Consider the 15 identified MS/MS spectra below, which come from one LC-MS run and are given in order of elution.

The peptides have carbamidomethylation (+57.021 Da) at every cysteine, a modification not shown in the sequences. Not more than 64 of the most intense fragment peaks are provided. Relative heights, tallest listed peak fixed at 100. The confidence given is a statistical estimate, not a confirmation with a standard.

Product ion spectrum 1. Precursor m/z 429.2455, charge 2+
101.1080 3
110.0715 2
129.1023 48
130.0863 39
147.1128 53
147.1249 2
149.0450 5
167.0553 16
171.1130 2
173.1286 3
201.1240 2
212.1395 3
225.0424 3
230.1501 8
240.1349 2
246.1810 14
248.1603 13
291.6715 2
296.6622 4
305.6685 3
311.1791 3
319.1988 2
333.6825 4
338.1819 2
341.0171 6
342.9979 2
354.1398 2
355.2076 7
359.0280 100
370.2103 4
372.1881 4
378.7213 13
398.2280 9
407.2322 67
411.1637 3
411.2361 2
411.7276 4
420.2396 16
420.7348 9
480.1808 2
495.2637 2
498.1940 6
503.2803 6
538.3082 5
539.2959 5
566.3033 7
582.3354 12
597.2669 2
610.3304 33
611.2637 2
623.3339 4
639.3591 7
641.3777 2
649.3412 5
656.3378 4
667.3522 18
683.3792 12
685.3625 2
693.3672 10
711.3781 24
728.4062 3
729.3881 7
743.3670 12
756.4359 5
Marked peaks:
ion	m/z
y(1)	147.1128
y(2)	248.1603
y(3)	319.1988
y(5)	503.2803
y(7)	756.4359
y(7)++	378.7213
b(3)	355.2076
b(5)	539.2959
b(6)	610.3304
b(6)++	305.6685
b(7)	711.3781
y(1)-H2O	129.1023
y(1)-NH3	130.0863
y(2)-H2O	230.1501
y(6)-H2O	641.3777
y(7)-NH3++	370.2103
b(3)-NH3	338.1819
b(6)-H2O++	296.6622
b(7)-H2O	693.3672
a(2)	171.1130
a(6)	582.3354
a(7)	683.3792
precursor-H2O++	420.2396
precursor-NH3++	420.7348
K immonium	101.1080
Likeliest peptide: TPRPSATK - 99%

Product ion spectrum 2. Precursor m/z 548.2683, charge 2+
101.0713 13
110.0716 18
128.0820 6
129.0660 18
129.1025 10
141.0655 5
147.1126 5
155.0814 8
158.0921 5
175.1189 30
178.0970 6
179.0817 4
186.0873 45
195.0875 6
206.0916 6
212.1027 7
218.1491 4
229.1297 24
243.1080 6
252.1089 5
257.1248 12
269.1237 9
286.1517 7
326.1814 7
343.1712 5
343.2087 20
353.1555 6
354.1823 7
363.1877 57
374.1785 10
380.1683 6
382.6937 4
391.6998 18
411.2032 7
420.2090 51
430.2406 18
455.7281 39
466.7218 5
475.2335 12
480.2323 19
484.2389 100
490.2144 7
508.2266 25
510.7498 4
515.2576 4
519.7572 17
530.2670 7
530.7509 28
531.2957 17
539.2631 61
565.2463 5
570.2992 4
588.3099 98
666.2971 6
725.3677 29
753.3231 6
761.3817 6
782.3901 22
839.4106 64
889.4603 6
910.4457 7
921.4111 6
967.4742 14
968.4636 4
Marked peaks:
ion	m/z
y(1)	175.1189
y(3)	343.2087
y(4)	430.2406
y(6)	588.3099
y(7)	725.3677
y(7)++	363.1877
y(8)	782.3901
y(8)++	391.6998
y(9)	839.4106
y(9)++	420.2090
y(10)	910.4457
y(10)++	455.7281
y(11)	967.4742
y(11)++	484.2389
y(12)++	519.7572
b(2)	129.0660
b(3)	186.0873
b(4)	257.1248
b(7)	508.2266
b(8)	565.2463
b(9)	666.2971
b(10)	753.3231
b(12)	921.4111
y(2)-NH3	229.1297
y(3)-NH3	326.1814
y(6)-H2O	570.2992
y(7)-H2O++	354.1823
y(8)-H2O++	382.6937
y(9)-H2O++	411.2032
y(11)-H2O++	475.2335
y(12)-H2O++	510.7498
b(6)-H2O	353.1555
b(7)-H2O	490.2144
a(2)	101.0713
a(3)	158.0921
a(7)	480.2323
precursor-H2O++	539.2631
internal-GH	195.0875
internal-GAGG	243.1080
internal-GGH	252.1089
H immonium	110.0716
Likeliest peptide: GAGAGGHGTSPAR - 99%

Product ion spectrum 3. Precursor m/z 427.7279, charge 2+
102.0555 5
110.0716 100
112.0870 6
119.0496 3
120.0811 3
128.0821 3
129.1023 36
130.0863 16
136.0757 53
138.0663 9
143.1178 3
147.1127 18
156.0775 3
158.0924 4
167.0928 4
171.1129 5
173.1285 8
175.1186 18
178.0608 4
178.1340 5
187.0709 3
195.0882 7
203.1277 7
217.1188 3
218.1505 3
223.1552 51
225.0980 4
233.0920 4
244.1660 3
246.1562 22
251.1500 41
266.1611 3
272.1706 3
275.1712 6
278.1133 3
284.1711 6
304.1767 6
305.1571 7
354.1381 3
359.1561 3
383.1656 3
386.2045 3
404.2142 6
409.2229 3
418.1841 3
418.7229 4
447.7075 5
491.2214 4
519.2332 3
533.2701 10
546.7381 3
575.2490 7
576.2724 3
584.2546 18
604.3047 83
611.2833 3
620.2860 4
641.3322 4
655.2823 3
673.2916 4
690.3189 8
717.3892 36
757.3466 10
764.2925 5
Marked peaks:
ion	m/z
y(1)	175.1186
y(2)	246.1562
y(5)	533.2701
y(6)	604.3047
y(7)	717.3892
b(2)	251.1500
b(4)	409.2229
b(6)++	305.1571
y(1)-NH3	158.0924
b(3)-H2O	304.1767
a(2)	223.1552
precursor-H2O++	418.7229
internal-ASAE	359.1561
E immonium	102.0555
H immonium	110.0716
R-NH3 immonium	112.0870
Likeliest peptide: HLASAEAR - 99%
Looks chimeric with: LGESHHTDEGAK/3 at m/z 427.53, with y(1) 147.1127, b(2) 171.1129, y(2) 218.1505, y(3) 275.1712, y(4) 404.2142, y(6) 620.2860, y(7) 757.3466

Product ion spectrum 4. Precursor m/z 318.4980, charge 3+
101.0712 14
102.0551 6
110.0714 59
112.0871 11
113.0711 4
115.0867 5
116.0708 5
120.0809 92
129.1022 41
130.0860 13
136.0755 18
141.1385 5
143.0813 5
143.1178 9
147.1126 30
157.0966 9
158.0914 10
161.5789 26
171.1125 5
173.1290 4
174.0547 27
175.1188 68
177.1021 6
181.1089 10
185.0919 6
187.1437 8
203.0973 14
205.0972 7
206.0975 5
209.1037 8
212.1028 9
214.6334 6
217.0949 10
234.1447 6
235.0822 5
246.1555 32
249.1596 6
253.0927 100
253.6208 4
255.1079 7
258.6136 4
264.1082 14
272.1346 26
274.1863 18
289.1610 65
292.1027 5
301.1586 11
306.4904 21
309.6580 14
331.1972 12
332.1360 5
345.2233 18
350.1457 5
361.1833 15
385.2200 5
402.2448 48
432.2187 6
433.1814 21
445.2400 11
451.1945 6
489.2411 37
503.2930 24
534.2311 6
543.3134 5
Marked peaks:
ion	m/z
y(1)	175.1188
y(2)	289.1610
y(3)	402.2448
y(4)	503.2930
b(2)	253.0927
b(3)	350.1457
b(4)	451.1945
y(1)-NH3	158.0914
y(2)-NH3	272.1346
y(3)-NH3	385.2200
b(2)-H2O	235.0822
b(3)-H2O	332.1360
b(4)-H2O	433.1814
b(4)-H2O++	217.0949
b(5)-H2O	534.2311
H immonium	110.0714
R-NH3 immonium	112.0871
Likeliest peptide: HDPTTLNR - 99%

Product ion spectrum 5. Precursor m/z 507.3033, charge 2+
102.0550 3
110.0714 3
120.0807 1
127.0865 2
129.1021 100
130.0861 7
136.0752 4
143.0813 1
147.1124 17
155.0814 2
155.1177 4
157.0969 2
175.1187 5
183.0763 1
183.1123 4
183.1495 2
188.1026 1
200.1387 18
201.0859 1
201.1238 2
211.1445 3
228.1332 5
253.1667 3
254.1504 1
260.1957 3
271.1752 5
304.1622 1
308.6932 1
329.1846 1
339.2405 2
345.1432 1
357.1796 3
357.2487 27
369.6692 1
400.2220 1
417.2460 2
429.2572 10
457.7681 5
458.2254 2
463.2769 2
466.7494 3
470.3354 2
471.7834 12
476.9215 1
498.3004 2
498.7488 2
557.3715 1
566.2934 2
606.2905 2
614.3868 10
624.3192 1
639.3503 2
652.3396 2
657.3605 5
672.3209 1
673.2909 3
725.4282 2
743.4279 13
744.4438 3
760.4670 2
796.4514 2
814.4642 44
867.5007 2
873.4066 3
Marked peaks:
ion	m/z
y(1)	147.1124
y(2)	260.1957
y(3)	357.2487
y(4)	470.3354
y(5)	557.3715
y(6)	614.3868
y(7)	743.4279
y(8)	814.4642
y(9)++	471.7834
b(2)	200.1387
b(3)	271.1752
b(4)	400.2220
b(7)	657.3605
b(7)++	329.1846
b(9)	867.5007
y(1)-H2O	129.1021
y(1)-NH3	130.0861
y(3)-H2O	339.2405
y(8)-H2O	796.4514
y(9)-NH3++	463.2769
b(2)-NH3	183.1123
b(3)-H2O	253.1667
b(3)-NH3	254.1504
b(7)-H2O	639.3503
precursor-H2O++	498.3004
internal-AE-H2O	183.0763
internal-LP-CO	183.1495
internal-AE	201.0859
internal-SL	201.1238
internal-LP	211.1445
E immonium	102.0550
Likeliest peptide: AKAEGSLPLK - 99%

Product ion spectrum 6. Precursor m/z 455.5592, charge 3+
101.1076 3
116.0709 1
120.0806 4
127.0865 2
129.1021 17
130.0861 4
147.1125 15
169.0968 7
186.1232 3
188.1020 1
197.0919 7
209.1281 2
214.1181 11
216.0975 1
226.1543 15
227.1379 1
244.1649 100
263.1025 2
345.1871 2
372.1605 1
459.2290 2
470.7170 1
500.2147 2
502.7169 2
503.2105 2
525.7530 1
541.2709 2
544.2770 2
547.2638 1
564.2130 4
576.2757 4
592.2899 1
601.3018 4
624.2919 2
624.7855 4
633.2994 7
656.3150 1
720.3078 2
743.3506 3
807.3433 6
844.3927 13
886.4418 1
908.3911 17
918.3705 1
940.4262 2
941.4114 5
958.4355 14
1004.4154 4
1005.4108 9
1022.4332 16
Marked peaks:
ion	m/z
y(1)	147.1125
y(2)	244.1649
y(9)++	525.7530
y(10)++	576.2757
y(11)++	633.2994
b(2)	214.1181
y(1)-H2O	129.1021
y(1)-NH3	130.0861
y(2)-H2O	226.1543
y(2)-NH3	227.1379
y(10)-CH4SO++	544.2770
y(11)-CH4SO++	601.3018
y(11)-H2O++	624.2919
y(11)-NH3++	624.7855
b(2)-NH3	197.0919
b(5)-NH3	541.2709
a(2)	186.1232
internal-NT-CO	188.1020
internal-NT	216.0975
internal-FD	263.1025
internal-TSR	345.1871
internal-NTSR	459.2290
internal-PGM(ox)FD	564.2130
K immonium	101.1076
F immonium	120.0806
Likeliest peptide: VNTSRPGM(ox)FDPK - 90%

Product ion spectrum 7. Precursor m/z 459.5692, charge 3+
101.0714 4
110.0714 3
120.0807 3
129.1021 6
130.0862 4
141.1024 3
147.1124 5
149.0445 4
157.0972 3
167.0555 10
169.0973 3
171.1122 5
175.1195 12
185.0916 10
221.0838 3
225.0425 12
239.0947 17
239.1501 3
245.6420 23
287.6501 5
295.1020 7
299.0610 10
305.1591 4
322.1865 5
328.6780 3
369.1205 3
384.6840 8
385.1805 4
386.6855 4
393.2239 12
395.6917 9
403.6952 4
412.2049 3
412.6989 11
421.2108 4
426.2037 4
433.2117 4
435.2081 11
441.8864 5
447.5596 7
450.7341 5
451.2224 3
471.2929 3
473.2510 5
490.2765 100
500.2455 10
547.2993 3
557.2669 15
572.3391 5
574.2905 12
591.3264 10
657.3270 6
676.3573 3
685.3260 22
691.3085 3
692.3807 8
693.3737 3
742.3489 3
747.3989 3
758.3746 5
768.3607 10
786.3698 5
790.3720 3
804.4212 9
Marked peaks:
ion	m/z
y(1)	175.1195
y(2)	322.1865
y(3)	393.2239
y(4)	490.2765
y(4)++	245.6420
y(5)	591.3264
b(4)	500.2455
b(5)	557.2669
b(6)	685.3260
b(7)	786.3698
y(2)-NH3	305.1591
y(4)-NH3	473.2510
y(5)-NH3++	287.6501
b(2)-NH3	239.1501
b(2)-NH3++	120.0807
b(7)-H2O	768.3607
b(7)-H2O++	384.6840
b(7)-NH3++	385.1805
b(8)-H2O++	435.2081
a(6)	657.3270
a(7)	758.3746
internal-PA-CO	141.1024
internal-PA	169.0973
Q immonium	101.0714
Likeliest peptide: VREDGQTTPAFR - 99%

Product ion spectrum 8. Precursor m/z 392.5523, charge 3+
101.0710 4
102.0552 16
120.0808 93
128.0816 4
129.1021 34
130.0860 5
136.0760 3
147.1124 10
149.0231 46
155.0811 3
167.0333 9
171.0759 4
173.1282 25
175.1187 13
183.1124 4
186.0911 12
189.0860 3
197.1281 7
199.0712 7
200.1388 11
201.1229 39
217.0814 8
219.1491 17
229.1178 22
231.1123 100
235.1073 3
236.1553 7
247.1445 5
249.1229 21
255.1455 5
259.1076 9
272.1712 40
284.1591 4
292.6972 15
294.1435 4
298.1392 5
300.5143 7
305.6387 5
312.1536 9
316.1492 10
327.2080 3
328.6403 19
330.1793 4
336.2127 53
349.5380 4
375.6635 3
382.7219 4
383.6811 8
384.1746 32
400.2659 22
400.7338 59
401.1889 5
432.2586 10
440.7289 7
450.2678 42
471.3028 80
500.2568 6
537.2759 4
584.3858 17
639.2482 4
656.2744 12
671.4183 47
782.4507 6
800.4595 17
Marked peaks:
ion	m/z
y(1)	175.1187
y(2)	272.1712
y(3)	400.2659
y(4)	471.3028
y(4)++	236.1553
y(5)	584.3858
y(5)++	292.6972
y(6)	671.4183
y(6)++	336.2127
y(7)	800.4595
y(7)++	400.7338
y(8)++	450.2678
y(8)+++	300.5143
y(9)+++	349.5380
y(2)-NH3	255.1455
y(6)-H2O++	327.2080
y(7)-H2O	782.4507
b(2)-H2O	259.1076
a(1)	102.0552
a(2)	249.1229
internal-SI-CO	173.1282
internal-SI-H2O	183.1124
internal-ES-CO	189.0860
internal-ES-H2O	199.0712
internal-AK	200.1388
internal-SI	201.1229
internal-ES	217.0814
internal-FV-CO	219.1491
internal-VE	229.1178
internal-FV	247.1445
internal-VES-H2O	298.1392
internal-VES	316.1492
F immonium	120.0808
Likeliest peptide: EFVESIAKPR - 99%

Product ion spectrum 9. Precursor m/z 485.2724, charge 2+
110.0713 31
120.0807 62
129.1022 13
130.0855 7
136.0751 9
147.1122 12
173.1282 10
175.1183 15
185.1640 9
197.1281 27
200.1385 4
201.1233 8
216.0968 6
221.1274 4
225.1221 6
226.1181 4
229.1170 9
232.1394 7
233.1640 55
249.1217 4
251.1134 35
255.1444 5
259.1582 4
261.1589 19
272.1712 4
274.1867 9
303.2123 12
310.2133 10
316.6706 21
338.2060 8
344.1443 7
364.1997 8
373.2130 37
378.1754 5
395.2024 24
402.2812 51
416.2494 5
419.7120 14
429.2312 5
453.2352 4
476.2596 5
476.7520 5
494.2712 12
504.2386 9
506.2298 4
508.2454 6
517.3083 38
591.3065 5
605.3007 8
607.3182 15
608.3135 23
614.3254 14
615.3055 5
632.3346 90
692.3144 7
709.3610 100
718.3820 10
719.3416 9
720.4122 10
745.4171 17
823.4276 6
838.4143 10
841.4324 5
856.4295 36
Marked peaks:
ion	m/z
y(1)	147.1122
y(2)	303.2123
y(3)	402.2812
y(4)	517.3083
y(4)++	259.1582
y(5)	632.3346
y(5)++	316.6706
y(6)	745.4171
y(6)++	373.2130
b(2)	225.1221
b(3)	338.2060
b(4)	453.2352
b(7)	823.4276
y(1)-H2O	129.1022
y(1)-NH3	130.0855
y(5)-H2O	614.3254
y(5)-NH3	615.3055
a(2)	197.1281
a(3)	310.2133
precursor-H2O++	476.2596
precursor-NH3++	476.7520
internal-IDD	344.1443
Likeliest peptide: (pyro)-QLIDDVRK - 99%

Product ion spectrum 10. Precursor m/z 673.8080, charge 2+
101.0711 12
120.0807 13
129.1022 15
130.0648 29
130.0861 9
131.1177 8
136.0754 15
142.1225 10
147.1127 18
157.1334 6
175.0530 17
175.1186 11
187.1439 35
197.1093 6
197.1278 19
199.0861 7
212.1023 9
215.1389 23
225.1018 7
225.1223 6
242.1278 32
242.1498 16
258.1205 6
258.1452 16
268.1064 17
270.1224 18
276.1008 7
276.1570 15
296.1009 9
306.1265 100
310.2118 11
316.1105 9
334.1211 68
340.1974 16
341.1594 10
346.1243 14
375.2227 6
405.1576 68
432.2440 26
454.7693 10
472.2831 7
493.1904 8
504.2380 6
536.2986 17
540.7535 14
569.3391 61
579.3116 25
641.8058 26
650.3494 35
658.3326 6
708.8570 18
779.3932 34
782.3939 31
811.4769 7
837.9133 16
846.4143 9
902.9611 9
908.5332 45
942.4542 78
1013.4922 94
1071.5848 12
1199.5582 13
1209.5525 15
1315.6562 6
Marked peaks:
ion	m/z
y(1)	147.1127
y(2)	276.1570
y(3)	375.2227
y(4)	432.2440
y(5)	579.3116
y(6)	650.3494
y(7)	779.3932
y(8)	942.4542
y(9)	1013.4922
b(2)	334.1211
b(3)	405.1576
y(1)-H2O	129.1022
y(1)-NH3	130.0861
y(2)-H2O	258.1452
b(2)-CH4SO	270.1224
b(2)-H2O	316.1105
b(3)-CH4SO	341.1594
a(2)	306.1265
precursor-CH4SO++	641.8058
internal-WA	258.1205
F immonium	120.0807
Y immonium	136.0754
Likeliest peptide: M(ox)WAYEAFGVEK - 99%

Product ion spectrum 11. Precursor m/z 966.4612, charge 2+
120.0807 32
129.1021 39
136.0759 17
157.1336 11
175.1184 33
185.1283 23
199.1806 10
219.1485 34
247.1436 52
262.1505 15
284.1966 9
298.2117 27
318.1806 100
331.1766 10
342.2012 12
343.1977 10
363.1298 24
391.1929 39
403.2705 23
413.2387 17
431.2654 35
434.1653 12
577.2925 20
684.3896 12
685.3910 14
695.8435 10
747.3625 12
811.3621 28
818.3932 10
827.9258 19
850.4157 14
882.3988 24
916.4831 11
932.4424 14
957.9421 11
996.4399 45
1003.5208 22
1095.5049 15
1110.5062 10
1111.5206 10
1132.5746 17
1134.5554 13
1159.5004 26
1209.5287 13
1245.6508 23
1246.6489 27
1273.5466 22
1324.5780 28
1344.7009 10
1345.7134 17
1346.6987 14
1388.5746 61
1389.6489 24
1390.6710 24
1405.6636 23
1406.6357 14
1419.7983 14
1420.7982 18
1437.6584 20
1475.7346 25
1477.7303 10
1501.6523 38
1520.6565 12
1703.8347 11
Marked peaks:
ion	m/z
y(1)	175.1184
y(3)	391.1929
y(5)	577.2925
y(7)	811.3621
y(8)	882.3988
y(9)	996.4399
y(10)	1159.5004
y(11)	1273.5466
y(12)	1388.5746
y(13)	1501.6523
b(2)	247.1436
b(3)	318.1806
b(4)	431.2654
y(7)-CH4SO	747.3625
y(8)-CH4SO	818.3932
y(9)-CH4SO	932.4424
y(10)-CH4SO	1095.5049
y(12)-CH4SO	1324.5780
y(13)-CH4SO	1437.6584
b(14)-CH4SO	1477.7303
a(2)	219.1485
a(4)	403.2705
precursor-NH3++	957.9421
internal-AL-CO	157.1336
internal-AL	185.1283
internal-VAL	284.1966
internal-ALL	298.2117
internal-LLD	342.2012
internal-ALLD	413.2387
F immonium	120.0807
Y immonium	136.0759
Likeliest peptide: FVALLDNYNASM(ox)SVSER - 99%

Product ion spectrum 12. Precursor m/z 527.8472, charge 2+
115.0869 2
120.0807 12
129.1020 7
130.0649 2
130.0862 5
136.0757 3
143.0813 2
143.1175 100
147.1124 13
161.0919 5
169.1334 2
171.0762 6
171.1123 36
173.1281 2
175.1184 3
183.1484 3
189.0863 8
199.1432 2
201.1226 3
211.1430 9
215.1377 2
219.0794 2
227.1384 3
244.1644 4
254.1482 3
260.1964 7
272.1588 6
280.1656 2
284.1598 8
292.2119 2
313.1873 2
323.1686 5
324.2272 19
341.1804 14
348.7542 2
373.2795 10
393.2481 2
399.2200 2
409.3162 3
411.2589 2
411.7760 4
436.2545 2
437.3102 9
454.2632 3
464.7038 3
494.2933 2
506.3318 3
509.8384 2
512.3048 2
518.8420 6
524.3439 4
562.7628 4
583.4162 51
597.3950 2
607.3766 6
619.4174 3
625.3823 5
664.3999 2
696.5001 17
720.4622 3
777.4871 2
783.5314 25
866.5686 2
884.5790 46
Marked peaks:
ion	m/z
y(1)	147.1124
y(2)	260.1964
y(3)	373.2795
y(5)	583.4162
y(5)++	292.2119
y(6)	696.5001
y(6)++	348.7542
y(7)	783.5314
y(8)	884.5790
b(2)	171.1123
b(3)	272.1588
y(1)-H2O	129.1020
y(1)-NH3	130.0862
y(8)-H2O	866.5686
b(3)-H2O	254.1482
b(4)-H2O	341.1804
b(5)-H2O	454.2632
b(7)-H2O	664.3999
b(8)-H2O	777.4871
a(2)	143.1175
a(3)	244.1644
precursor-H2O++	518.8420
internal-TS-CO	161.0919
internal-TS-H2O	171.0762
internal-SL-CO	173.1281
internal-LP-CO	183.1484
internal-TS	189.0863
internal-SL	201.1226
internal-LP	211.1430
internal-IT	215.1377
internal-LPI	324.2272
internal-TSLP	399.2200
internal-SLPI	411.2589
internal-LPIL	437.3102
Likeliest peptide: GITSLPILIK - 99%

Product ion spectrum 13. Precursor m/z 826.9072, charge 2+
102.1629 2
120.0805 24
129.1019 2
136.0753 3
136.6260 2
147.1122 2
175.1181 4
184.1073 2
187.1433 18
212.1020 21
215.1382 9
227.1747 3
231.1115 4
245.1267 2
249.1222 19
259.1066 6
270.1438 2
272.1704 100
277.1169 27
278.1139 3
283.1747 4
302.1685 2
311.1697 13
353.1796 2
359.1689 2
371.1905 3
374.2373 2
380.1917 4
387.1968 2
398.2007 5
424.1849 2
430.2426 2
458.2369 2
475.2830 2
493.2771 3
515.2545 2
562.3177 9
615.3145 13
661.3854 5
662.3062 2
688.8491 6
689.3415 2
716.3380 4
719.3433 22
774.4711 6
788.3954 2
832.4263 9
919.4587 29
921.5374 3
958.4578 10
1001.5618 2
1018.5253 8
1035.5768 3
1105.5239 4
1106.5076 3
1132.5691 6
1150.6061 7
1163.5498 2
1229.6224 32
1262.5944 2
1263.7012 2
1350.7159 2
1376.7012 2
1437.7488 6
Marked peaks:
ion	m/z
y(1)	175.1181
y(2)	272.1704
y(3)	387.1968
y(4)	515.2545
y(6)	719.3433
y(7)	832.4263
y(8)	919.4587
y(9)	1018.5253
y(10)	1132.5691
y(11)	1229.6224
y(11)++	615.3145
y(12)	1376.7012
y(12)++	688.8491
b(2)	277.1169
b(3)	424.1849
b(2)-H2O	259.1066
b(6)-H2O	716.3380
a(2)	249.1222
internal-PN-CO	184.1073
internal-PN	212.1020
internal-FP	245.1267
internal-PNV	311.1697
internal-FPN	359.1689
internal-PNVS	398.2007
internal-FPNV	458.2369
F immonium	120.0805
Likeliest peptide: EFFPNVSIGFQDPR - 99%

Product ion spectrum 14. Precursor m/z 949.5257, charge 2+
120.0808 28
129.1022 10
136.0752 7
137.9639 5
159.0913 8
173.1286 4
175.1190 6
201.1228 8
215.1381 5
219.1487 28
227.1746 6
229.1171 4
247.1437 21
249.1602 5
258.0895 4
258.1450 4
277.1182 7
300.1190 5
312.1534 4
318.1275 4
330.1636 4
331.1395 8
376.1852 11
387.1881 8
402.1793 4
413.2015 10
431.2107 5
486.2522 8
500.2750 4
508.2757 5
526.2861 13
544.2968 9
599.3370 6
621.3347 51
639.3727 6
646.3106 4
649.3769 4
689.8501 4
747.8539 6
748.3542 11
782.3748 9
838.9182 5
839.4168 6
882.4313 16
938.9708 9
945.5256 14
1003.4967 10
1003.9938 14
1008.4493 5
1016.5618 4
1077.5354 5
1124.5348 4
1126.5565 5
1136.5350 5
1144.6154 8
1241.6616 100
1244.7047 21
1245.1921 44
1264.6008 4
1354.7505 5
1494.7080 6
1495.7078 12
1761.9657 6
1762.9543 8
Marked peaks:
ion	m/z
y(1)	175.1190
y(9)	1144.6154
y(10)	1241.6616
y(10)++	621.3347
y(11)	1354.7505
b(2)	227.1746
b(5)	544.2968
b(5)-H2O	526.2861
b(6)-H2O	639.3727
internal-SET-H2O	300.1190
internal-LSE-H2O	312.1534
internal-SET	318.1275
internal-LSE	330.1636
internal-LSET	431.2107
F immonium	120.0808
Likeliest peptide: LLSETLPPQLFQEVQR - 90%

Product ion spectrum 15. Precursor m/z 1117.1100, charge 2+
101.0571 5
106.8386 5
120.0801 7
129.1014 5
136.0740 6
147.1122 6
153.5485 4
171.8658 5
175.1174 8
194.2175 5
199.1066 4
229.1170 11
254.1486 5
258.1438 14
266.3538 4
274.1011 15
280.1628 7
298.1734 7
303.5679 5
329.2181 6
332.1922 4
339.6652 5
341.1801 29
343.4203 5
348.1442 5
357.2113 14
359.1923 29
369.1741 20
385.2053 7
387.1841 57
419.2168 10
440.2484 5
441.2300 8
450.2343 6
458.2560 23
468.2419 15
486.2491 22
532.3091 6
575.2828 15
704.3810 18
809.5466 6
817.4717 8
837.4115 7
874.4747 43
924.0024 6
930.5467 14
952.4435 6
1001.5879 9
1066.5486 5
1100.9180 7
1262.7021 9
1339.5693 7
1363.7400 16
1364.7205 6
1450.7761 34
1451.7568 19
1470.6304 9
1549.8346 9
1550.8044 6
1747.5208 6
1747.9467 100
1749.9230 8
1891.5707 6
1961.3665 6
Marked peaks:
ion	m/z
y(1)	147.1122
y(3)	332.1922
y(4)	419.2168
y(5)	532.3091
y(7)	704.3810
y(8)	817.4717
y(9)	930.5467
y(10)	1001.5879
y(12)	1262.7021
y(13)	1363.7400
y(14)	1450.7761
y(15)	1549.8346
y(17)	1747.9467
y(17)++	874.4747
y(18)++	924.0024
b(3)	274.1011
b(4)	387.1841
b(5)	486.2491
y(1)-H2O	129.1014
b(4)-H2O	369.1741
b(5)-H2O	468.2419
a(5)	458.2560
internal-PT	199.1066
internal-SGL	258.1438
internal-VPT-H2O	280.1628
internal-VPT	298.1734
internal-SGLV	357.2113
internal-PTVS	385.2053
F immonium	120.0801
Likeliest peptide: ESGLVPTVSTFNALITALSNAK - 99%

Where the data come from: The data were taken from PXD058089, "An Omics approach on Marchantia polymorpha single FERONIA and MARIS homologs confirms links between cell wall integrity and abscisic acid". This one is from Marchantia polymorpha. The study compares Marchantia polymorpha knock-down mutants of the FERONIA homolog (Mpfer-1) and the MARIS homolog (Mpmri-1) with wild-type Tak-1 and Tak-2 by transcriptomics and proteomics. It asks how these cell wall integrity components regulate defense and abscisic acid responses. Sample details: run type: fraction series; material: thallus with rhizoids; pooled conditions: Tak-1, Tak-2, Mpfer-1, Mpmri-1; extract: strong cation exchange fractionation; fraction: SCX fraction 8. Cleavage enzyme: trypsin. Mass spectrometer Q Exactive Plus, fragmentation HCD.